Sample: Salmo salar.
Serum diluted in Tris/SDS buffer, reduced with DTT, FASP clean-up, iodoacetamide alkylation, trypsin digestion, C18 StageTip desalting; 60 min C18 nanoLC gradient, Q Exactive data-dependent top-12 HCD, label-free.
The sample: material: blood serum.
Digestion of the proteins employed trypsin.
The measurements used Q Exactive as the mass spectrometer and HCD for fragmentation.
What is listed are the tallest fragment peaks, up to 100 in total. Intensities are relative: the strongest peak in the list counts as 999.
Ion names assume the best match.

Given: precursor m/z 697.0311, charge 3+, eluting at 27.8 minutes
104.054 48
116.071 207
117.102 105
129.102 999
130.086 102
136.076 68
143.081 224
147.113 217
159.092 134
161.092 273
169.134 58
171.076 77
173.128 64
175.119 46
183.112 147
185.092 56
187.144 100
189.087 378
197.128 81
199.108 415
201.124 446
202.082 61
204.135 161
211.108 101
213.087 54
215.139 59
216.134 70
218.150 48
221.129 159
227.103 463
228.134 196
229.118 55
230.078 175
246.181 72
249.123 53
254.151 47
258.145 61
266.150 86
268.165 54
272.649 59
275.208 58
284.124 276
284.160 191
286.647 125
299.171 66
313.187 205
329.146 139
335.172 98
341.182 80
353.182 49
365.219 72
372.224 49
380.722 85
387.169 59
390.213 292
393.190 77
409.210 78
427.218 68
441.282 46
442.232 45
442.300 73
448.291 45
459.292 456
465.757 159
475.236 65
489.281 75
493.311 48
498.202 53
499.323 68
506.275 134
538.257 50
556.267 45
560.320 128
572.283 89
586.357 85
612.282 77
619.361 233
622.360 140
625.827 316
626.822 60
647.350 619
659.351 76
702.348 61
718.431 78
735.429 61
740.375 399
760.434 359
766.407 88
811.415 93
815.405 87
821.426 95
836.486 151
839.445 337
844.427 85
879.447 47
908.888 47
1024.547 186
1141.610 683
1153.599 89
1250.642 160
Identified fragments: 147.11 (y1) | 275.21 (y2) | 459.29 (y4) | 622.36 (y5) | 735.43 (y6) | 836.49 (y7) | 1024.55 (y9) | 1153.60 (y10) | 1250.64 (y11) | 625.83 (y11²⁺) | 475.24 (b4) | 572.28 (b5) | 286.65 (b5²⁺) | 335.17 (b6²⁺) | 740.38 (b7) | 839.45 (b8) | 129.10 (y1-H2O) | 130.09 (y1-NH3) | 441.28 (y4-H2O) | 229.12 (b4-H2O²⁺) | 821.43 (b8-H2O) | 266.15 (internal-PPA) | 268.17 (internal-PAV) | 284.12 (internal-PEG) | 313.19 (internal-PSK) | 353.18 (internal-SPPA) | 365.22 (internal-PPAV) | 104.05 (M immonium) | 136.08 (Y immonium)
Call: KVC[Carbamidomethyl]SPPAVPEGMTLYPSKK (high, 99%)
PTMs: carbamidomethylation on C3
Elemental formula: C93H153N23O27S2
Theoretical neutral mass: 2088.0748 Da
Mass error: -1.6 ppm
Explained intensity: 35%
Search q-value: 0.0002
Protein: Complement component C6 (CO6, C0H9G0)
Location: 706-724
Species: Salmo salar
Order taken from the database: K1-S4, G11-M12, P16-S17